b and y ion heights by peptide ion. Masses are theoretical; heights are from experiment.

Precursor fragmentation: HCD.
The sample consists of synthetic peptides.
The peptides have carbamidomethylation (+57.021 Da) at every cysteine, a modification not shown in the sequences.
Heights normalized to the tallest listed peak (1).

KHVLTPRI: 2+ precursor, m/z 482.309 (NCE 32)
266.161 | 0.150 b2
365.230 | 0.090 b3
385.256 | 0.050 y3
416.761 | 0.030 b7^2+
418.261 | 1.000 y7^2+
478.314 | 0.020 b4
486.303 | 0.140 y4
599.388 | 0.430 y5
698.456 | 0.550 y6
835.515 | 0.110 y7

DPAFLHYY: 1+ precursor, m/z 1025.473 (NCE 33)
182.081 | 0.020 y1
213.087 | 0.130 b2
284.124 | 0.680 b3
345.145 | 0.200 y2
431.193 | 0.640 b4
482.203 | 1.000 y3
544.277 | 0.610 b5
595.287 | 0.160 y4
681.336 | 0.490 b6
742.356 | 0.100 y5
813.393 | 0.040 y6
844.399 | 0.190 b7
910.446 | 0.310 y7

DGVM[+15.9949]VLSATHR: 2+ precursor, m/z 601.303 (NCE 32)
173.056 | 0.050 b2
175.119 | 0.150 y1
272.124 | 0.380 b3
312.178 | 0.070 y2
342.693 | 0.020 y6^2+
413.226 | 0.120 y3
419.159 | 0.440 b4
465.745 | 0.250 y8^2+
484.263 | 0.180 y4
515.279 | 0.050 y9^2+
518.228 | 0.140 b5
543.790 | 0.040 y10^2+
571.295 | 0.830 y5
631.312 | 0.030 b6
684.379 | 1.000 y6
783.447 | 0.560 y7
930.483 | 0.250 y8

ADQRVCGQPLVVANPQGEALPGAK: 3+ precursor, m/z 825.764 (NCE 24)
372.224 | 0.643 y4
458.209 | 0.107 b8^2+
484.264 | 0.643 y10^2+
506.735 | 0.143 b9^2+
541.285 | 0.107 y11^2+
556.345 | 0.071 y6
563.277 | 0.643 b10^2+
612.811 | 1.000 b11^2+
626.338 | 0.071 y13^2+
662.346 | 0.357 b12^2+
697.864 | 0.250 b13^2+
730.330 | 0.071 b6
742.409 | 0.179 y8
754.886 | 0.071 b14^2+
780.941 | 0.036 y16^2+
870.468 | 0.071 y9
915.410 | 0.464 b8
967.521 | 1.000 y10
995.992 | 0.036 b19^2+
1052.534 | 0.071 b20^2+
1081.564 | 0.357 y11
1125.547 | 0.143 b10
1152.601 | 0.250 y12
1224.615 | 0.214 b11
1251.669 | 0.179 y13
1323.684 | 0.107 b12
1350.738 | 0.071 y14
1394.721 | 0.107 b13
1508.764 | 0.179 b14